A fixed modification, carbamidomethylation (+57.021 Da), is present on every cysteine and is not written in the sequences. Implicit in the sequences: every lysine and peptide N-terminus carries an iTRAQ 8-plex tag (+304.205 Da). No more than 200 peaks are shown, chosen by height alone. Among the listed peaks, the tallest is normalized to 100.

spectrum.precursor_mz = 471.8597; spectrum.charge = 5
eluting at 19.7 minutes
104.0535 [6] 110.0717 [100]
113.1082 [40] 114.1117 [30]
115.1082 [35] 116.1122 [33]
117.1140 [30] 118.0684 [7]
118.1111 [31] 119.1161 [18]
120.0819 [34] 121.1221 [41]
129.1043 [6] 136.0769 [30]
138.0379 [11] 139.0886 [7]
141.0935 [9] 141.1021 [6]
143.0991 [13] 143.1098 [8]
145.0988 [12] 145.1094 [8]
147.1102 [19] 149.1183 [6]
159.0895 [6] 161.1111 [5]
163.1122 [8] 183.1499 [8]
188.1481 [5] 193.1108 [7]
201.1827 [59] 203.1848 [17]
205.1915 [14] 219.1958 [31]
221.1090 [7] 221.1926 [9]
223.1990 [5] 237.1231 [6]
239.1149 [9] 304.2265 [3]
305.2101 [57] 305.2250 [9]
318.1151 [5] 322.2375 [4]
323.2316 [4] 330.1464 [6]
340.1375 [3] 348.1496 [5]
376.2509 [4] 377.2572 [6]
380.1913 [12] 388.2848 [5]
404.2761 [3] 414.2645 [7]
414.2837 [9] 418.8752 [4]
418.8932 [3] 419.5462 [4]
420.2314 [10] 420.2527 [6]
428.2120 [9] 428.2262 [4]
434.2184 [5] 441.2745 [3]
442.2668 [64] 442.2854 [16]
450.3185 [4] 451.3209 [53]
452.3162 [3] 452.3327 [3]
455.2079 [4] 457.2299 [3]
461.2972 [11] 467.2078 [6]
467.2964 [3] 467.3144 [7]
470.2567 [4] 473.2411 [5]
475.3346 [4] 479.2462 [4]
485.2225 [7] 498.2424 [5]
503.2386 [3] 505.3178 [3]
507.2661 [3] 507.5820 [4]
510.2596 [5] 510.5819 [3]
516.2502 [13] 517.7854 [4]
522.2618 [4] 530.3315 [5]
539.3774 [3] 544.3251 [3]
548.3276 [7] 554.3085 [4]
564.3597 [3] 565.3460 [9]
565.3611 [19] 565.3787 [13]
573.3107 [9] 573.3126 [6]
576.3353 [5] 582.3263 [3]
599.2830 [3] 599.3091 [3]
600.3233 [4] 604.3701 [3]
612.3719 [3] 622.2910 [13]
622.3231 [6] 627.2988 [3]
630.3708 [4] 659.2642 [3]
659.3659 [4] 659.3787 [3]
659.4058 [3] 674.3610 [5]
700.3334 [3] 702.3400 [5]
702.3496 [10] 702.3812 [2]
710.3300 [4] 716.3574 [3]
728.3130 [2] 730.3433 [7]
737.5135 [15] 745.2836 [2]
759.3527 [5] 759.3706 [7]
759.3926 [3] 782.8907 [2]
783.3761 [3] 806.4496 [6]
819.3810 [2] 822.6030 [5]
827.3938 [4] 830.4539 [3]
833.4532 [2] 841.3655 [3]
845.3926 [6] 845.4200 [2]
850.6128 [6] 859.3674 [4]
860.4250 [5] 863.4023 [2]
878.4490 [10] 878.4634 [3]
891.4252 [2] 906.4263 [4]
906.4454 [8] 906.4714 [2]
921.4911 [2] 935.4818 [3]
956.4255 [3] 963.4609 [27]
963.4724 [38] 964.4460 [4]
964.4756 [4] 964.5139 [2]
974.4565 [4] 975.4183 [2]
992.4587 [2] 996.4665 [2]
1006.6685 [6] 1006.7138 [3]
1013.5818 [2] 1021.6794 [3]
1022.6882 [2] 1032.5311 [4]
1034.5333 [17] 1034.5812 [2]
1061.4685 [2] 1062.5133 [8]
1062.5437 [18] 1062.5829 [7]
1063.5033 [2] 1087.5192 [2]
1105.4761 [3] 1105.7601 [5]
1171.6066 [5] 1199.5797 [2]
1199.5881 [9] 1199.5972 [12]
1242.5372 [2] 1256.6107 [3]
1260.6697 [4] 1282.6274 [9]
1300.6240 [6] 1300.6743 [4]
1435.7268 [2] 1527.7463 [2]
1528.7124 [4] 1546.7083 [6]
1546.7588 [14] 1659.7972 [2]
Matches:
#1 HMEGFGVHTYTLLNK - 0.99
Mods: only the fixed ones; Formula: C93[13C]14H167N27[15N]2O28S; Precursor mass error: -1.9 ppm; Matched intensity: 45%; Cleavages seen: 12 of 14; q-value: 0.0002; Protein: Catalase (Ahy_A08g037744, A0A445BRP0); Species: Arachis hypogaea
Marked peaks: 104.0535 [Imm-M] | 110.0717 [Imm-H] | 113.1082 [reporter ion] | 114.1117 [reporter ion] | 115.1082 [reporter ion] | 116.1122 [reporter ion] | 117.1140 [reporter ion] | 118.1111 [reporter ion] | 119.1161 [reporter ion] | 121.1221 [reporter ion] | 136.0769 [Imm-Y] | 305.2101 [cleaved tag] | 380.1913 [b4(2+)] | 414.2837 [a1] | 434.2184 [b9(3+)] | 442.2668 [b1] | 451.3209 [y1] | 479.2462 [int(TYTL)] | 522.2618 [b11(3+)] | 548.3276 [y2-NH3] | 565.3611 [y2] | 573.3126 [b2] | 674.3610 [a3] | 702.3496 [b3] | 759.3706 [b4] | 782.8907 [b11(2+)] | 878.4490 [a5] | 906.4454 [b5] | 963.4609 [b6] | 1034.5333 [a7] | 1062.5437 [b7] | 1199.5972 [b8] | 1282.6274 [b9-H2O] | 1300.6240 [b9] | 1546.7588 [b11-H2O] | 1659.7972 [b12-H2O]

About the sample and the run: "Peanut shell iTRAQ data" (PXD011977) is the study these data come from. Taxonomy: Arachis hypogaea. Sample conditions: run type: fraction series; material: shell; extract: high-pH reversed-phase peptide fraction; itraq channels: mixed treatment conditions. Cleavage enzyme: trypsin. Acquisition instrument: TripleTOF 5600.